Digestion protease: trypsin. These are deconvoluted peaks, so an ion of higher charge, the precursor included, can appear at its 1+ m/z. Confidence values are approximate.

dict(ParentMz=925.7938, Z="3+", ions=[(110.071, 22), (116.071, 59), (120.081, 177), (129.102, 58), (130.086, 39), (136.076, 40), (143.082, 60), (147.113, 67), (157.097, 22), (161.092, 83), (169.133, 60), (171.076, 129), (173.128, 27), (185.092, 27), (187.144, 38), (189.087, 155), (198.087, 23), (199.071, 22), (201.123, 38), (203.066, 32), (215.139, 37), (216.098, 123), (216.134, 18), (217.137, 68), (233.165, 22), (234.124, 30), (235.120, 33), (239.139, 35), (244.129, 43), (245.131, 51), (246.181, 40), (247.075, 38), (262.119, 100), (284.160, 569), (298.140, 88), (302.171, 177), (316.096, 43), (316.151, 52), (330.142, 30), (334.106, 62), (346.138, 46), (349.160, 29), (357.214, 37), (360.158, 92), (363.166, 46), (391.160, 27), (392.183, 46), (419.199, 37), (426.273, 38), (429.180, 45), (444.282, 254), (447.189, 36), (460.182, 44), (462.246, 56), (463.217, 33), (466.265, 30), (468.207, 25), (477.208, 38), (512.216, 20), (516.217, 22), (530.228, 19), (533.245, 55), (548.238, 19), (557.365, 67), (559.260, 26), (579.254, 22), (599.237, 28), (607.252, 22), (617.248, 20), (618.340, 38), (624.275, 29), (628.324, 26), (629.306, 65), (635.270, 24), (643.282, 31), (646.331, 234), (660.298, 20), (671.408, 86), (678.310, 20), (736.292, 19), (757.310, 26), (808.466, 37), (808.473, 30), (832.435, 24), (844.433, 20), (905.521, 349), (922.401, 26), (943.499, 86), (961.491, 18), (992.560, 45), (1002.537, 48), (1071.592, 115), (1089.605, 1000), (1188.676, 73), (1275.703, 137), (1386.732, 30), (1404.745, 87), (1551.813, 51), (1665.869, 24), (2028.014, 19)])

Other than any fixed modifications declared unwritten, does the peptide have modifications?
No, nothing to report.

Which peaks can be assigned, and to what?
147.113  y1 +K
246.181  y2 +V
444.282  y4 +PT
557.365  y5 +L
671.408  y6 +N
808.466  y7 +H
905.521  y8 +P
992.560  y9 +S
1089.605  y10 +P
1188.676  y11 +V
1275.703  y12 +S
1404.745  y13 +E
1551.813  y14 +F
1665.869  y15 +N
2028.014  y18 +FNT
189.087  b2 +ST
302.171  b3 +L
548.238  b5 +MD
635.270  b6 +S
129.102  y1-H2O
130.086  y1-NH3
426.273  y4-H2O
1071.592  y10-H2O
1386.732  y13-H2O
171.076  b2-H2O
284.160  b3-H2O
530.228  b5-H2O
161.092  a2
157.097  int PS-CO
173.128  int SL-CO
185.092  int PS
187.144  int TL-CO
198.087  int NT-H2O
201.123  int SL
203.066  int DS
215.139  int TL
216.098  int NT
217.137  int LM-CO
234.124  int FN-CO
235.120  int PH
245.131  int LM
247.075  int MD
262.119  int FN
298.140  int DSL-H2O
316.096  int MDS-H2O
316.151  int DSL
330.142  int NTN
334.106  int MDS
349.160  int PHN
360.158  int LMD
363.166  int FNT
391.160  int NFE
447.189  int LMDS
462.246  int PHNL
463.217  int DSLF
477.208  int FNTN
533.245  int PSPHN
646.331  int PSPHNL
110.071  imm(H)
120.081  imm(F)

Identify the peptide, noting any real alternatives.
1) STLMDSLFNTNFESVPSPHNLPTVK - very high, 99%

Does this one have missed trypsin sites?
No, none.

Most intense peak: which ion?
The ion y10 gives the peak at m/z 1089.605; it corresponds to the last 10 residues (PSPHNLPTVK), charge 1+.

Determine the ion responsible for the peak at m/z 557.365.
The identity of the m/z 557.365 peak is y5: the last 5 residues (LPTVK), charge 1+.

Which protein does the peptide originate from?
Septin (LOC118270886, A0A9R0EL75, Spodoptera frugiperda), residues 57 to 81 (shared; other genes: 1).